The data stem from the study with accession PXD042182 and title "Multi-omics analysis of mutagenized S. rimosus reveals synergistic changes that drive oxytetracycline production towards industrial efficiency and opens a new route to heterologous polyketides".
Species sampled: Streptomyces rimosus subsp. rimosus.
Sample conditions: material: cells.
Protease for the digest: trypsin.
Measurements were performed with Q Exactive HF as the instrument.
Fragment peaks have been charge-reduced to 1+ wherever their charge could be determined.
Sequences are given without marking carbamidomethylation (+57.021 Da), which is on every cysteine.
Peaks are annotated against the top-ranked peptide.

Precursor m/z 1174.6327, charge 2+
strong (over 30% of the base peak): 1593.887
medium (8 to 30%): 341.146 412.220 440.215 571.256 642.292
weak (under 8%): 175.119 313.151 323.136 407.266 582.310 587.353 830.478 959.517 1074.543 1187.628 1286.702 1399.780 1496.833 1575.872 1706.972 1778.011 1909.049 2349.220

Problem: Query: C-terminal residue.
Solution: R, that is, arginine.

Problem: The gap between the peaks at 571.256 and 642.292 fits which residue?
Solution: The observed gap, 71.036, agrees with the residue mass of alanine (A), 71.037.

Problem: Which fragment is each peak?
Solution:
mz,ion
175.119,y_1
587.353,y_5
830.478,y_8
959.517,y_9
1074.543,y_10
1187.628,y_11
1286.702,y_12
1399.780,y_13
1496.833,y_14
1593.887,y_15
1706.972,y_16
1778.011,y_17
1909.049,y_18
341.146,b_4
440.215,b_5
571.256,b_6
642.292,b_7
1575.872,y_15-H2O
323.136,b_4-H2O
313.151,a_4
412.220,a_5
407.266,int PPLV

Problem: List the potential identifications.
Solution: [Gln->pyro-Glu]-QGTAVMAIPPLVIDESGVAELVR (high, 99%)

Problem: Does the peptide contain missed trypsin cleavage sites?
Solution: Zero missed sites.

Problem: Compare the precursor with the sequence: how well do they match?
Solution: Using the theoretical m/z of 1174.6301, one obtains an error of +2.2 ppm.

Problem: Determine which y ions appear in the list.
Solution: y1, y5, y8, y9, y10, y11, y12, y13, y14, y15, y16, y17 and y18.

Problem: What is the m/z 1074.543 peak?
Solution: m/z 1074.543, ion y_10, the last 10 residues (DESGVAELVR), charge 1+.